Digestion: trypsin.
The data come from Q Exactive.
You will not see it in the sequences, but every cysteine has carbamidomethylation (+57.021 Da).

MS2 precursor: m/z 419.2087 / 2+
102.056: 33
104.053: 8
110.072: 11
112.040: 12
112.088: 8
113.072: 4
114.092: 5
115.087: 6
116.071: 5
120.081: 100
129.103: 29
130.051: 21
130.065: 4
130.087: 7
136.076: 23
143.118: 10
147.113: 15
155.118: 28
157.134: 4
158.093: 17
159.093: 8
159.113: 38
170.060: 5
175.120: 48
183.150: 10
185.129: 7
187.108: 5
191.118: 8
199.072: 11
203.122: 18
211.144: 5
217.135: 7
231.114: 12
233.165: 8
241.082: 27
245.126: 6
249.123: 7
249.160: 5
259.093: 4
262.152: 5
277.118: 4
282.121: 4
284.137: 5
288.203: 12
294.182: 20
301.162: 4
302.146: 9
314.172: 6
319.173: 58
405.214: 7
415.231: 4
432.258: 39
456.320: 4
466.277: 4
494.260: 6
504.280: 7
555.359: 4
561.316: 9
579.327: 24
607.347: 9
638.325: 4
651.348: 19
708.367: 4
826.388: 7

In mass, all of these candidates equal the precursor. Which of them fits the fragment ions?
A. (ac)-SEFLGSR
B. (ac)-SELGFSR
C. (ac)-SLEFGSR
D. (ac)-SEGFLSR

A; (ac)-SEFLGSR. Matched b and y ions per candidate: 8 for A, 6 for B, 5 for C and 6 for D.

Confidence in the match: 99%
Labelled peaks:
* 175.12 = y1+
* 262.15 = y2+
* 319.17 = y3+
* 432.26 = y4+
* 579.33 = y5+
* 708.37 = y6+
* 130.05 = b1+
* 259.09 = b2+
* 158.09 = y1-NH3+
* 245.13 = y2-NH3+
* 301.16 = y3-H2O+
* 302.15 = y3-NH3+
* 415.23 = y4-NH3+
* 561.32 = y5-H2O+
* 241.08 = b2-H2O+
* 102.06 = a1+
* 249.12 = internal-EF-CO
* 277.12 = internal-EF
* 405.21 = internal-FLGS
* 112.09 = Imm-R-NH3
* 120.08 = Imm-F